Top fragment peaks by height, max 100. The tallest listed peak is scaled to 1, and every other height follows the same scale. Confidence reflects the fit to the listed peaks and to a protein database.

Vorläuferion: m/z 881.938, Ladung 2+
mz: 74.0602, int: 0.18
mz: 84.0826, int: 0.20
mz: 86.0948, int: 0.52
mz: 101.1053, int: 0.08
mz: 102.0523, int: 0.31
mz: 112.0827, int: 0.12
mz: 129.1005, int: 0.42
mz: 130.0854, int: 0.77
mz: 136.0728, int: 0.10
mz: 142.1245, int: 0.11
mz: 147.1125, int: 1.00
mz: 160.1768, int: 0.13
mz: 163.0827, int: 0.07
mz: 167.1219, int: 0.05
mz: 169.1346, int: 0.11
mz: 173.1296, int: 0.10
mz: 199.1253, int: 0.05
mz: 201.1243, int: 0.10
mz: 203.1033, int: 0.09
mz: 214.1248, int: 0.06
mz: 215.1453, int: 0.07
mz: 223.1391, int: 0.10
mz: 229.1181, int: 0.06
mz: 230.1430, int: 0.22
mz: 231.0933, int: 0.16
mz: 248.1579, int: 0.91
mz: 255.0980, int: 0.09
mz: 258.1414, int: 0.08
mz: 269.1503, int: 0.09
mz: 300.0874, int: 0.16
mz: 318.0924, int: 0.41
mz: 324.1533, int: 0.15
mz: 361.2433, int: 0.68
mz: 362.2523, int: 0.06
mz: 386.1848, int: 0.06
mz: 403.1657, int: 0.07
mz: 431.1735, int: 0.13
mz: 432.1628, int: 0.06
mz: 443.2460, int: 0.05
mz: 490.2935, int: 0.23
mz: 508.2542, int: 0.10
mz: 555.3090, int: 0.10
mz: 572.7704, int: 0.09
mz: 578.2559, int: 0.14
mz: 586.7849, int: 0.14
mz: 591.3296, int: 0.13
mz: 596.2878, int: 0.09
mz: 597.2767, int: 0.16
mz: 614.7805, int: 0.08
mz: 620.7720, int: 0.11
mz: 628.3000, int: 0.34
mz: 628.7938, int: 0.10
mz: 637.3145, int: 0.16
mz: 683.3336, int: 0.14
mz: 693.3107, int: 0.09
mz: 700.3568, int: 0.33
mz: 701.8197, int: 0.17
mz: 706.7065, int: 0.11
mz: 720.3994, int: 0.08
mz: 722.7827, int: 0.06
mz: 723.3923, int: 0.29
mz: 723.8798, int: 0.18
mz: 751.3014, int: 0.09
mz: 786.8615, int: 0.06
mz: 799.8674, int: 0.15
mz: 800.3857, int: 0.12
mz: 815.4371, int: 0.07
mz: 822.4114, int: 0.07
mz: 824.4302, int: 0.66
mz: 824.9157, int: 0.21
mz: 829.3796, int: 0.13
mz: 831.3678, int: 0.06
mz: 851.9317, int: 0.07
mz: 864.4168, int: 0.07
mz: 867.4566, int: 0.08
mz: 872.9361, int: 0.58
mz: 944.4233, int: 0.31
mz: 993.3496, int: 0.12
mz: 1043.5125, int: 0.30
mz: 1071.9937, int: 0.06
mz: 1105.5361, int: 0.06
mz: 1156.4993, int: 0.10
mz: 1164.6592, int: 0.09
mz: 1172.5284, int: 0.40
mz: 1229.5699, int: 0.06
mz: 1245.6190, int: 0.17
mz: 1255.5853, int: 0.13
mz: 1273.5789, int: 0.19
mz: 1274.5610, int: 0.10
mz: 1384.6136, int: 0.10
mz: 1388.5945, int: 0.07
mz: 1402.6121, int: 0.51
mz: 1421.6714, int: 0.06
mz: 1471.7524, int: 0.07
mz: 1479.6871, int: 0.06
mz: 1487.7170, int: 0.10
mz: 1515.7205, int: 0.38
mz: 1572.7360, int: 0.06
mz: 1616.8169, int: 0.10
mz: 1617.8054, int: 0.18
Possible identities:
* DSDLIRDEVETELTK (99%)
Mods: none
Calculated monoisotopic mass: 1761.8632 Da
Cleavages seen: 11 of 14
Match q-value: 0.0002
Species: Apis mellifera
Measured neutral mass: 1761.861 Da
Order taken from the database: S2-D3, I5-R6, D7-E8
Ion assignments: immonium T = 74.06, immonium K-NH3 = 84.08, immonium L/I = 86.09, immonium K = 101.11, immonium E = 102.05, y1-H2O = 129.10, y1-NH3 = 130.09, y1 = 147.11, int. DL-CO = 201.12, int. ET-CO = 203.10, int. DL = 229.12, y2-H2O = 230.14, int. ET = 231.09, y2 = 248.16, b3-H2O = 300.09, b3 = 318.09, y3 = 361.24, y3 M+1 = 362.25, b4 = 431.17, y4 = 490.29, b10-NH3^2 = 578.26, b10^2 = 586.78, y5 = 591.33, b11-H2O^2 = 628.30, b11-NH3^2 = 628.79, b11^2 = 637.31, b6-NH3 = 683.33, b12-NH3^2 = 693.31, b6 = 700.36, b12^2 = 701.82, y6 = 720.40, y12^2 = 723.39, b14-H2O^2 = 799.87, b14-NH3^2 = 800.39, y14-H2O^2 = 815.44, y14^2 = 824.43, p-H2O^2 = 872.94, b8 = 944.42, b9 = 1043.51, b10 = 1172.53, b11-H2O = 1255.59, b11 = 1273.58, b11 M+1 = 1274.56, b12-H2O = 1384.61, b12 = 1402.61, a13 = 1487.72, b13 = 1515.72, b14 = 1616.82, b14 M+1 = 1617.81

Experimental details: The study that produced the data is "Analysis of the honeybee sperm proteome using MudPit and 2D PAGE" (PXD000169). Species: Apis mellifera. Enzyme: trypsin.